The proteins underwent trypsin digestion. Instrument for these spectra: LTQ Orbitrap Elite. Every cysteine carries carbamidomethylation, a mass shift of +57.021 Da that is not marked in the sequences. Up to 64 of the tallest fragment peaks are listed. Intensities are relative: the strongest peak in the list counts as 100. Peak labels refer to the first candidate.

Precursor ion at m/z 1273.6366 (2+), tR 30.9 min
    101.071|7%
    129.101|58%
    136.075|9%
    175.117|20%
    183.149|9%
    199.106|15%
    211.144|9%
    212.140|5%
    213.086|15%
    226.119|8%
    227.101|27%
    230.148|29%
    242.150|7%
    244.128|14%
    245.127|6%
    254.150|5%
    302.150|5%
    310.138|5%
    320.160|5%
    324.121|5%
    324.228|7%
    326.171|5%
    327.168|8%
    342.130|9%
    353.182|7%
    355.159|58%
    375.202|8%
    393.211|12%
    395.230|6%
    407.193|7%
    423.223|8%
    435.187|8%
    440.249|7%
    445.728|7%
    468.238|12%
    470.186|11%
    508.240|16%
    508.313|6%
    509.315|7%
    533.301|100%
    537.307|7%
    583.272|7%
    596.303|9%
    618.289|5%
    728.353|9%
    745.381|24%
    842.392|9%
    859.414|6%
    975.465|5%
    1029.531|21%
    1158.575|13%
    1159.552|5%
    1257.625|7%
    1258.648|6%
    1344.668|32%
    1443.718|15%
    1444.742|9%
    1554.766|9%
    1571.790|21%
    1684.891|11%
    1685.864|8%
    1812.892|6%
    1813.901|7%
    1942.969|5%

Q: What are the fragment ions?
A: 101.071 = immonium Q | 136.075 = immonium Y | 175.117 = y1+ | 199.106 = internal-PE-CO | 212.140 = b2-H2O+ | 213.086 = internal-DP | 227.101 = internal-PE | 230.148 = b2+ | 242.150 = internal-QI | 245.127 = y2-NH3+ | 342.130 = internal-DPE | 355.159 = internal-PEQ | 375.202 = b3-H2O+ | 393.211 = b3+ | 407.193 = internal-KYD | 470.186 = internal-DPEQ | 508.240 = b4+ | 533.301 = y5+ | 596.303 = internal-PEQIQ | 728.353 = y7-NH3+ | 745.381 = y7+ | 842.392 = y8-NH3+ | 859.414 = y8+ | 975.465 = b8+ | 1029.531 = y10+ | 1158.575 = y11+ | 1257.625 = y12+ | 1344.668 = y13+ | 1443.718 = y14+ | 1554.766 = y15-NH3+ | 1571.790 = y15+ | 1684.891 = y16+

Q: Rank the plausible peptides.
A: TKYDPEQIQVSVEGLNPDGTLSR (confidence 99%)